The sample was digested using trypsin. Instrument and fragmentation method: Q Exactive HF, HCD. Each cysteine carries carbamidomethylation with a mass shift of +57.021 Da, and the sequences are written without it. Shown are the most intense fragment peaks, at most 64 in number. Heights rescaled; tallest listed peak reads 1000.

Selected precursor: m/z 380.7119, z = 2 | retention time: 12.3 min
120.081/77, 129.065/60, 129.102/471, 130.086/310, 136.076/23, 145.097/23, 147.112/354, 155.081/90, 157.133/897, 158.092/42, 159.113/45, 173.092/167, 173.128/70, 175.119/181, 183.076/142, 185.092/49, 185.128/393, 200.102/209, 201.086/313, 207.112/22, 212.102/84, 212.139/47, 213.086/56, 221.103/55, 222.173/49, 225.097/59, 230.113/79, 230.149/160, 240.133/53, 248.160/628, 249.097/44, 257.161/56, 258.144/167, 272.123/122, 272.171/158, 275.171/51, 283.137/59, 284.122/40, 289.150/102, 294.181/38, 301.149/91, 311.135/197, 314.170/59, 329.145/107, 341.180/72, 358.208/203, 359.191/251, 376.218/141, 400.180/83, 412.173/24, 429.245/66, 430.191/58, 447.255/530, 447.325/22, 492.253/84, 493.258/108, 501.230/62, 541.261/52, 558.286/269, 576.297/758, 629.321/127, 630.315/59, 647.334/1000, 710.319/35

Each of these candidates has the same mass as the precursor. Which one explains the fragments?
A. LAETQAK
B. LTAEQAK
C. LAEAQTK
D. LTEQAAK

Answer: C, LAEAQTK. Matched b and y ions: 6 for A, 2 for B, 8 for C and 2 for D.

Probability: 99%
Identified fragments:
y1: 147.112
y2: 248.160
y3: 376.218
y4: 447.255
y5: 576.297
y6: 647.334
b2: 185.128
b3: 314.170
y1-H2O: 129.102
y1-NH3: 130.086
y2-H2O: 230.149
y3-H2O: 358.208
y3-NH3: 359.191
y4-H2O: 429.245
y5-H2O: 558.286
y6-H2O: 629.321
a2: 157.133
int(AE-CO): 173.092
int(AE-H2O): 183.076
int(AQ): 200.102
int(AE): 201.086
int(QT-H2O): 212.102
int(QT): 230.113
int(AEA): 272.123
int(AQT-H2O): 283.137
int(AQT): 301.149
int(EAQ-H2O): 311.135
int(EAQ): 329.145
int(AEAQ): 400.180
int(EAQT): 430.191